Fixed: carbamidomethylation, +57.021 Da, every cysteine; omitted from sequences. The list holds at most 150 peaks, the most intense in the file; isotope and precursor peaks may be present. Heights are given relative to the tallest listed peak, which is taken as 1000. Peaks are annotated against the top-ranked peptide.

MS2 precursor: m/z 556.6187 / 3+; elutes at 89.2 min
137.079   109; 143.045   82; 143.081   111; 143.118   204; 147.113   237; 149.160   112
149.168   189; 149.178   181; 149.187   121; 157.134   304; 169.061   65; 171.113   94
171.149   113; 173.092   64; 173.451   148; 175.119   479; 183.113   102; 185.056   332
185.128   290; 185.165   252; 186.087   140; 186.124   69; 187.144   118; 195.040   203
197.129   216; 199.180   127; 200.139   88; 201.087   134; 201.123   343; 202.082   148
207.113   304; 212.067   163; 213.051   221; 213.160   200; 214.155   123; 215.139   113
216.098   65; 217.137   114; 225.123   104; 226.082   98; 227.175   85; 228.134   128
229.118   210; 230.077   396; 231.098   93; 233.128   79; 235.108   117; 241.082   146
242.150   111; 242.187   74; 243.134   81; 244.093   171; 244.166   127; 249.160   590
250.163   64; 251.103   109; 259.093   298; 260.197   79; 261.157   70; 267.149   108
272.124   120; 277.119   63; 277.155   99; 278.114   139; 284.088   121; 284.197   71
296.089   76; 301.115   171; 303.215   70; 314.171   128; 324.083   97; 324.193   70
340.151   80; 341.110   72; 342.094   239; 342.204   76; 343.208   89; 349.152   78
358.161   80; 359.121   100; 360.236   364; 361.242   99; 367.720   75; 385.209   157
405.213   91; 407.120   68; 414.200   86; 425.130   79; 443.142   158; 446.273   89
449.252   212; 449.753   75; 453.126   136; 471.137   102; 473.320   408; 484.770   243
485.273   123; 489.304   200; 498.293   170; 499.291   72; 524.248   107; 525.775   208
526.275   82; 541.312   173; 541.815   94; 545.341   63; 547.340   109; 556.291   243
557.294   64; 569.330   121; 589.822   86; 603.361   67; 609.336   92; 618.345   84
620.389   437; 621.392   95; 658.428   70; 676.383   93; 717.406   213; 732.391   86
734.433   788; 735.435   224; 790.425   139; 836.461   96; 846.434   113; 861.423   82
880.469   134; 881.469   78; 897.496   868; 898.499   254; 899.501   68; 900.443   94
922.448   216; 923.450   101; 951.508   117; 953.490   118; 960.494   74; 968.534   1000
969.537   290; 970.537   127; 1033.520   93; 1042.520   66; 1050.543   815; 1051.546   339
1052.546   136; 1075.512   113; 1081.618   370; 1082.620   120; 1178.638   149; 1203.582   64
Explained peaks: y1 at 175.119, a2 at 202.082, b2-H2O at 212.067, b2-NH3 at 213.051, b2 at 230.077, internal VLA at 284.197, y2 at 303.215, internal EVL-H2O at 324.193, internal EEV-H2O at 340.151, b3-H2O at 341.110, b3-NH3 at 342.094, internal EVL at 342.204, y3-NH3 at 343.208, internal AYN at 349.152, internal EEV at 358.161, b3 at 359.121, y3 at 360.236, y3 isotope at 361.242, y6^2+ at 367.720, y7^2+ at 449.252, y7^2+ isotope at 449.753, b4-NH3 at 471.137, y4 at 473.320, y8^2+ at 484.770, y8^2+ isotope at 485.273, y9^2+ at 541.312, y9^2+ isotope at 541.815, y5-NH3 at 603.361, y5 at 620.389, y5 isotope at 621.392, y6-NH3 at 717.406, y6 at 734.433, y6 isotope at 735.435, y7-NH3 at 880.469, y7-NH3 isotope at 881.469, y7 at 897.496, y7 isotope at 898.499, y7 2nd isotope at 899.501, y8-NH3 at 951.508, y8 at 968.534, y8 isotope at 969.537, y8 2nd isotope at 970.537, y9 at 1081.618, y9 isotope at 1082.620
First choice: DNEEVLAYNFIGKR
How sure: 99%
Runners-up: none in contention
Modified residues: none
Elemental formula: C74H114N20O24
Precursor mass error: +1.7 ppm
Explained intensity: 39%
Bonds covered: 11 of 13
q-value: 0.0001
From protein: UTP--glucose-1-phosphate uridylyltransferase (galU, D5REW6)
Position in protein: 249-262
Protein's organism: Fusobacterium nucleatum
Residues the ladder does not order: D1-N2, E4-V5
Likely co-fragmented peptide: YIQLGQDIIKPYNEMIRK/4 at m/z 556.31, with y1 at 147.113, b2 at 277.155, b3 at 405.213, y4 at 547.340, y5 at 676.383, y6 at 790.425, y7 at 953.490, y8 at 1050.543, y9 at 1178.638

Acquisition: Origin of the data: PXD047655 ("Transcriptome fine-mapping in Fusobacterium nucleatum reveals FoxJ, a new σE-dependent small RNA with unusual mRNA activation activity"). Sample from Fusobacterium nucleatum subsp. nucleatum ATCC 23726. The proteins had been digested by trypsin. Data were collected with HCD fragmentation on Orbitrap Fusion.